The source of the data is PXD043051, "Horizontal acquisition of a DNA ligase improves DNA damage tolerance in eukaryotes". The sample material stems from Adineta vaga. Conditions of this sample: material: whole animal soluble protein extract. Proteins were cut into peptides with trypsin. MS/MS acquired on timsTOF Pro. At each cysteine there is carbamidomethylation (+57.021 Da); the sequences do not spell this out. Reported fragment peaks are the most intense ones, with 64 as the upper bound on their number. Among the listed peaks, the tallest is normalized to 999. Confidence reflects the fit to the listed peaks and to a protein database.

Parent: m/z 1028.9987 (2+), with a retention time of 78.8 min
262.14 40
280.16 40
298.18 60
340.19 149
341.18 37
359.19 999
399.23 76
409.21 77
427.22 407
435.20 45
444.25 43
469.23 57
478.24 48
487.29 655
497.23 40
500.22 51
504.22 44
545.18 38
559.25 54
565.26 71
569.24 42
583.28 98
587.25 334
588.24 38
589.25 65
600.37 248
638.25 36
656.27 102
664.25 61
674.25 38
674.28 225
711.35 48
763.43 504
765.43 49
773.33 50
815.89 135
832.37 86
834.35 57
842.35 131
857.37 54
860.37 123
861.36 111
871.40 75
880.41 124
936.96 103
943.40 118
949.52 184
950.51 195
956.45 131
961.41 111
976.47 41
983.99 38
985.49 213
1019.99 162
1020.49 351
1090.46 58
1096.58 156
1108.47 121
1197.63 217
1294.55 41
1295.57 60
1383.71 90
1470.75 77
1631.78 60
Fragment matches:
262.14	y2
359.19	y3
487.29	y4
600.37	y5
763.43	y6
949.52	y7
1096.58	y8
1197.63	y9
1383.71	y10
1470.75	y11
815.89	y12²⁺
880.41	y13²⁺
936.96	y14²⁺
985.49	y15²⁺
298.18	b3
427.22	b4
587.25	b5
674.28	b6
860.37	b7
961.41	b8
1108.47	b9
1294.55	b10
341.18	y3-H2O
871.40	y13-H2O²⁺
976.47	y15-H2O²⁺
280.16	b3-H2O
409.21	b4-H2O
569.24	b5-H2O
656.27	b6-H2O
842.35	b7-H2O
943.40	b8-H2O
1090.46	b9-H2O
399.23	a4
559.25	a5
832.37	a7
1019.99	p-H2O²⁺
1020.49	p-NH3²⁺
340.19	PLE internal
435.20	WTF internal
500.22	PLEC internal
773.33	PLECSW internal
Peptide candidates:
1. SPLECSWTFWYLKPDK, 99%
Elemental formula: C98H137N21O26S | Monoisotopic mass: 2055.9764 Da | Explained intensity: 82% | Bonds covered: 14 of 15 | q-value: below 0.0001 | Residues the ladder does not order: D15-K16